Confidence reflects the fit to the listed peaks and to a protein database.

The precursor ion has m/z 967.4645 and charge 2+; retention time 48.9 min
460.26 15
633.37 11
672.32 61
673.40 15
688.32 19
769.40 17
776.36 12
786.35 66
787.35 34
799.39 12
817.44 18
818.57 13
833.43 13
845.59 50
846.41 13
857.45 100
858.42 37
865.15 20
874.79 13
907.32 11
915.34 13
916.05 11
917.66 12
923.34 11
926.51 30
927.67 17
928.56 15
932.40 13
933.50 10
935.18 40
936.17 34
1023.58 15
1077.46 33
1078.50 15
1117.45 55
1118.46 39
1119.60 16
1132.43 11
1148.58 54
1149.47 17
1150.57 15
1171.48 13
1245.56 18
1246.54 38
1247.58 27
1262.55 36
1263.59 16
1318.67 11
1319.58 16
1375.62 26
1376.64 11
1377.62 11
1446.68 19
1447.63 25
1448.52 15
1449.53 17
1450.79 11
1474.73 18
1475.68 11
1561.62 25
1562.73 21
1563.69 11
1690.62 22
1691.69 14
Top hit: MLKDAEEFLANPDSEPK
Estimated probability: 0.99
Precursor mass error: +0.3 ppm
Explained intensity: 64%
Backbone bonds with an ion: 10 of 16
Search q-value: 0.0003
Species: Trypanosoma cruzi
Neutral mass: 1932.914 Da
Order not fixed by the main ion series: M1-L2, K3-D4, F8-L9, P12-D13, S14-E15, P16-K17
Labelled peaks: 460.26 y4, 672.32 y6, 673.40 y6 isotope, 688.32 b6, 769.40 y7-NH3, 786.35 y7, 787.35 y7 isotope, 799.39 b7-H2O, 817.44 b7, 845.59 y15^2, 857.45 y8, 858.42 y8 isotope, 1077.46 b9, 1078.50 b9 isotope, 1117.45 y10, 1118.46 y10 isotope, 1148.58 b10, 1149.47 b10 isotope, 1245.56 b11-NH3, 1246.54 y11, 1247.58 y11 isotope, 1262.55 b11, 1263.59 b11 isotope, 1375.62 y12, 1376.64 y12 isotope, 1446.68 y13, 1474.73 b13, 1475.68 b13 isotope, 1561.62 y14 or b14, 1690.62 b15, 1691.69 b15 isotope

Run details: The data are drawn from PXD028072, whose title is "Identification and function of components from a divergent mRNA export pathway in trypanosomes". The sample was taken from Trypanosoma cruzi Dm28c. Experimental condition: strain: Dm28c; treatment: pull-down bait TcSub2. Proteolysis was carried out with trypsin. Acquisition instrument: LTQ Orbitrap XL ETD. MS2 resolution: low (0.5 m/z tolerance).